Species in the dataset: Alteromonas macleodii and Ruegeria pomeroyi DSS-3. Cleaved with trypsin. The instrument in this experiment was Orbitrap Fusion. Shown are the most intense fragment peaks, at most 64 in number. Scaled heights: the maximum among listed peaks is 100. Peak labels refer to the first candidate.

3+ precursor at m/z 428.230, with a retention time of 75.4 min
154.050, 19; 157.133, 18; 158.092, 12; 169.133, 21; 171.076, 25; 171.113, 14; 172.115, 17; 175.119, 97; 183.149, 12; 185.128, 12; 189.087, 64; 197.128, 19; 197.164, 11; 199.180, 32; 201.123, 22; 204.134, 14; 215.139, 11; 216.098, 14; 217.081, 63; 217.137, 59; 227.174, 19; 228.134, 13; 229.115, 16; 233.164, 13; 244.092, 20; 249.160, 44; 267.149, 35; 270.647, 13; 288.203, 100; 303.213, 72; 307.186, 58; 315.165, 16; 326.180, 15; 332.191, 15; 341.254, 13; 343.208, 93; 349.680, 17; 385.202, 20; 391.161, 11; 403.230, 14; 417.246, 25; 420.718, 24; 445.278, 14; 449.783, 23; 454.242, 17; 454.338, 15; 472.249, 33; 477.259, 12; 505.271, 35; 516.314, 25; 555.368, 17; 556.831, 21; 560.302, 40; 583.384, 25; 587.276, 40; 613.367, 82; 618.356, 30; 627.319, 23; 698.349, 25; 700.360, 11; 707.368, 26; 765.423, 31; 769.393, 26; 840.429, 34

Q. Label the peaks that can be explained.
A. 288.203 (y2) | 175.119 (y1) | 189.087 (a2) | 217.081 (b2) | 840.429 (y8) | 769.393 (y7) | 698.349 (y6) | 420.718 (y8^2) | 627.319 (y5) | 385.202 (y7^2) | 349.680 (y6^2) | 403.230 (y3) | 270.647 (y4^2) | 158.092 (y1-17) | 477.259 (y9^2)

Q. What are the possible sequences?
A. SELLAAASHDLR (very high)

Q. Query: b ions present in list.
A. b2.